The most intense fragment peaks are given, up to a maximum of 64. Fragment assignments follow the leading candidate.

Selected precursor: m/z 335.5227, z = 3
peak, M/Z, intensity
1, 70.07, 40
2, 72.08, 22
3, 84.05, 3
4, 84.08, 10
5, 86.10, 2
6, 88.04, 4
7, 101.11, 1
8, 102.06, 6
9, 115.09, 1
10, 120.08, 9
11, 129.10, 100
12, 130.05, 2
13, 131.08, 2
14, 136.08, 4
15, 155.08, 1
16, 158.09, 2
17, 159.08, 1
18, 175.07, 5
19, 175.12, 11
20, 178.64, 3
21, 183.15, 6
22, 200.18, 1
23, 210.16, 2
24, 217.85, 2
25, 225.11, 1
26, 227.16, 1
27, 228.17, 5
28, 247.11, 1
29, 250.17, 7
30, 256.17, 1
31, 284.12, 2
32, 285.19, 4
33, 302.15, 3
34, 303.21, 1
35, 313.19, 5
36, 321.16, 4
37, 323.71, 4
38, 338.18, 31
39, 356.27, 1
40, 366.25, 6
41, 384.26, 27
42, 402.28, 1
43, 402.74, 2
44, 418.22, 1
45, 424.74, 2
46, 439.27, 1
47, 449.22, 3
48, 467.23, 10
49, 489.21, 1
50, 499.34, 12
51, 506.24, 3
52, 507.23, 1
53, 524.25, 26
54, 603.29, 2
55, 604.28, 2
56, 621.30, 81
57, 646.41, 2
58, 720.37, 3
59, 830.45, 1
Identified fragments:
mz,ion
129.10,a2+
621.30,y5+
70.07,immonium P
338.18,y2+
384.26,b4+
524.25,y4+
72.08,immonium V
175.12,y1+
84.08,immonium K-NH3
467.23,y3+
102.06,immonium E
366.25,b4-H2O+
228.17,int(VK)
136.08,immonium Y
285.19,b3+
321.16,y2-NH3+
449.22,y3-H2O+
720.37,y6+
84.05,immonium E-H2O
506.24,y4-H2O+
302.15,y5-H2O++
158.09,y1-NH3+
604.28,y5-NH3+
284.12,int(PGE)
603.29,y5-H2O+
424.74,y7++
200.18,int(VK-CO)
155.08,int(PG)
356.27,a4+
830.45,b8+
225.11,y3-H2O++
101.11,immonium K
Likeliest peptide: GVKVPGEYR
Reliability: high
Modified residues: none; Formula: C45H73N13O13; Calculated monoisotopic mass: 1003.5451 Da; Precursor mass error: +1.2 ppm; Matched intensity: 83%; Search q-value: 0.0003; Neutral mass: 1003.546 Da; Order taken from the database: G1-V2

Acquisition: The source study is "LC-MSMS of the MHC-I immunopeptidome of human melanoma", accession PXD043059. The sample analysed here came from Homo sapiens. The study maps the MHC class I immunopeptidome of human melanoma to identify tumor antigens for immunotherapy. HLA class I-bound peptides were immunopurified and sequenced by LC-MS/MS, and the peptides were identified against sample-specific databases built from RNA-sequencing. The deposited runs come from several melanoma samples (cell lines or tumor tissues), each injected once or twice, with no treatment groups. Recorded for this sample: extract: MHC class I immunoprecipitated peptides. Digestion enzyme: none used. Instrument: orbitrap.